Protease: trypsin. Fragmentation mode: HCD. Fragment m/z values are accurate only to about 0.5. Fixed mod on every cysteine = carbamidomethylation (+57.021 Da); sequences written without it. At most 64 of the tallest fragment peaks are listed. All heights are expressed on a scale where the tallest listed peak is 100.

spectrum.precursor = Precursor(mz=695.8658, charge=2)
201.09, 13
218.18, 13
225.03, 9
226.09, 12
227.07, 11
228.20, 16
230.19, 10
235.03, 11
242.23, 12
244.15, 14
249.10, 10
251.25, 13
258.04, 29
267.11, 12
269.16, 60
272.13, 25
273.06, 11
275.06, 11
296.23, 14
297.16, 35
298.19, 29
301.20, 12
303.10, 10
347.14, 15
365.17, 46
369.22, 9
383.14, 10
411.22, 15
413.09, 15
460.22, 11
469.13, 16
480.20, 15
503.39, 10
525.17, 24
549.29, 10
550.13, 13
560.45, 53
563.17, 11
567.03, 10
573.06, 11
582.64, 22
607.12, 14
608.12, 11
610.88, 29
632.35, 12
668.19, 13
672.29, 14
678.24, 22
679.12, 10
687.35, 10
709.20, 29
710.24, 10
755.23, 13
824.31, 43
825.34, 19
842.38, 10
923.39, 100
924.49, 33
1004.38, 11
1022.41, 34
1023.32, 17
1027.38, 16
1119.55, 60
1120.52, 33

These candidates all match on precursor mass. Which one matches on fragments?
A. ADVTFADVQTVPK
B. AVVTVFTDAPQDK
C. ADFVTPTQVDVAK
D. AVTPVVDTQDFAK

Choice D (AVTPVVDTQDFAK).

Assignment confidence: very strong
Fragment ions: 201.09 y2-NH3, 218.18 y2, 244.15 a3, 272.13 b3, 347.14 y3-H2O, 365.17 y3, 369.22 b4, 480.20 y4, 549.29 b6-H2O, 560.45 y10++, 610.88 y11++, 709.20 y6, 710.24 y6 M+1, 824.31 y7, 825.34 y7 M+1, 923.39 y8, 924.49 y8 M+1, 1022.41 y9, 1023.32 y9 M+1, 1119.55 y10, 1120.52 y10 M+1